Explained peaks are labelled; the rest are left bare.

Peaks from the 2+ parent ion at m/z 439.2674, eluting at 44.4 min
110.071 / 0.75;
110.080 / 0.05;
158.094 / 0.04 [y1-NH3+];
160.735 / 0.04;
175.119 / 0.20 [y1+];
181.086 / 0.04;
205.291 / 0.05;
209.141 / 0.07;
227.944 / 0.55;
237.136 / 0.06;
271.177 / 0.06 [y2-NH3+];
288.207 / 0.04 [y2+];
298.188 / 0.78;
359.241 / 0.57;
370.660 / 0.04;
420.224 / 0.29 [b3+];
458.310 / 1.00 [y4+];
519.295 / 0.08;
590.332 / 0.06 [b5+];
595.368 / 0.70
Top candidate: KYQAVLR (low, 55%); AYGKVALR (very low, 5%)
More than one peptide fits the precursor and some of the fragments.

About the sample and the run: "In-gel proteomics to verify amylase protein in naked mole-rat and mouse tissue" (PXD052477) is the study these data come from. The study covers Mus musculus and Heterocephalus glaber. Tissue homogenized in RIPA, SDS-PAGE, gel bands (22-65 kDa) excised, reduced, alkylated, trypsin digested, StageTip cleanup; nanoLC C18 on Orbitrap Exploris 480 with FAIMS (-40/-60 V), DDA top 12. The sample: extract: in-gel tryptic digest. Protein cleavage by trypsin. Acquisition details: instrument Orbitrap Exploris 480, fragmentation HCD.